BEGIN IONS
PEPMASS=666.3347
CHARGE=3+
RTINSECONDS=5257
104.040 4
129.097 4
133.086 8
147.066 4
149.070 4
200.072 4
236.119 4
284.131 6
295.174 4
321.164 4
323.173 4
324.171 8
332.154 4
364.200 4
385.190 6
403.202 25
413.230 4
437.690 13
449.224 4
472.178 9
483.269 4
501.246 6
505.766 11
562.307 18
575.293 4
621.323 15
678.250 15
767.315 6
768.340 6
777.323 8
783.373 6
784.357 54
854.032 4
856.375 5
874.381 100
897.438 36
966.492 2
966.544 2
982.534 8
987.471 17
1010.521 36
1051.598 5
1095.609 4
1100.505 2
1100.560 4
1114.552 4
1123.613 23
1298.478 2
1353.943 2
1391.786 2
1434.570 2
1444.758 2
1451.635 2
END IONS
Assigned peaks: 403.202 [y4], 437.690 [y8++], 449.224 [b8++], 501.246 [b4], 505.766 [b9++], 562.307 [b10++], 678.250 [y6], 777.323 [y7], 784.357 [b7], 856.375 [y8-H2O], 874.381 [y8], 897.438 [b8], 982.534 [a9], 987.471 [y9], 1010.521 [b9], 1095.609 [a10], 1100.560 [y10], 1123.613 [b10]
Shortlist:
1. RDQTPADLIIPVC(cam)DGGNR [fairly high, 90%]
Modified residues: carbamidomethylation on C13 | Molecular formula: C82H137N27O29S | Intensity explained: 72% | Bond coverage: 8 of 17 | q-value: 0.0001 | Residues whose order the peaks leave open: R1-T4, P5-D7, C13-D14, G15-R18

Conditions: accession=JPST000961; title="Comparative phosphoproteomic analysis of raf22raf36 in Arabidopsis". The origin of the sample is Arabidopsis thaliana. Phosphopeptide-enriched protein digests from Arabidopsis plants analysed by LC-MS/MS on a TripleTOF 5600. Cleavage enzyme: trypsin. The measurements were made on TripleTOF 5600.